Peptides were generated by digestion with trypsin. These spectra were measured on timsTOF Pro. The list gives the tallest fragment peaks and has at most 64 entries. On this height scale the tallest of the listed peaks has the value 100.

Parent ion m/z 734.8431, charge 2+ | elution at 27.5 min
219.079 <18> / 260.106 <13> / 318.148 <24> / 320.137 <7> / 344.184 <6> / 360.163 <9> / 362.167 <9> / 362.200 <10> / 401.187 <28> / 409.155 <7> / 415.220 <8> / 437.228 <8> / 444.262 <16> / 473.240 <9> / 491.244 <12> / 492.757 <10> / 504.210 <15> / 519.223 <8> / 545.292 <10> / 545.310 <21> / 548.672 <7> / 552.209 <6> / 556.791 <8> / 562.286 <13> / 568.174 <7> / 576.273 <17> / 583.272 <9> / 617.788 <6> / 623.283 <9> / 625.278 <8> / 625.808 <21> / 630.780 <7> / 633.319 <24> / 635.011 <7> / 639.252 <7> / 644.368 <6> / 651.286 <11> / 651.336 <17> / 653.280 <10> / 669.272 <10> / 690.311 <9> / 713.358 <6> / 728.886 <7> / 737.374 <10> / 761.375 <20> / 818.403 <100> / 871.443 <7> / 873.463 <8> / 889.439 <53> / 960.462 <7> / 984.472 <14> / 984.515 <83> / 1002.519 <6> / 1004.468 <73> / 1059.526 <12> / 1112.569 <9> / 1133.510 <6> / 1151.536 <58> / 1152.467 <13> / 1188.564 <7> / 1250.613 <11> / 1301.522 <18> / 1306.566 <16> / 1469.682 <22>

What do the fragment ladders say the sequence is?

The precursor m/z of 734.8431 at charge 2+ translates to a neutral mass of 1467.672 Da.

y fragments, read from the C-terminus, starting with one water and one proton (19.018):
y 362.200: +343.182 = an unassigned stretch
y 491.244: +129.044 = E
y 562.286: +71.042 = A
y 633.319: +71.033 = A
y 761.375: +128.056 = Q
y 818.403: +57.028 = G
y 889.439: +71.036 = A
y 1004.468: +115.029 = D
y 1151.536: +147.068 = F
y 1250.613: +99.077 = V
Gap between the last y ion and the whole peptide (MH+): 218.07 = a gap that fits A + M(+15.99), or M + S (order open)

The b ions, taken from the N-terminus, build up from a proton (1.007):
b2 219.079: +218.072 = a gap that fits A + M(+15.99), or M + S (order open)
b3 318.148: +99.069 = V
b 651.286: +333.138 = a gap that fits F + W (order open)

These singly charged ions give only part of the sequence: [gap 218.072]VFDAGQAAE[gap 343.182].

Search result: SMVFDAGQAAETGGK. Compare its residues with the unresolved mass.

The gap of 218.072 is SM, calculated 218.073.
The gap of 343.182 is TGGK, calculated 343.186.
Peptide mass: 1467.666 Da (calculated).

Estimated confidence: 0.99
Assignments: 219.079: b2, 318.148: b3, 362.200: y4, 401.187: y9-NH3 2+, 473.240: y5-H2O, 491.244: y5, 562.286: y6, 576.273: y12 2+, 623.283: a6, 625.808: y13 2+, 633.319: y7, 651.286: b6, 761.375: y8, 818.403: y9, 871.443: y10-H2O, 889.439: y10, 1004.468: y11, 1133.510: y12-H2O, 1151.536: y12, 1250.613: y13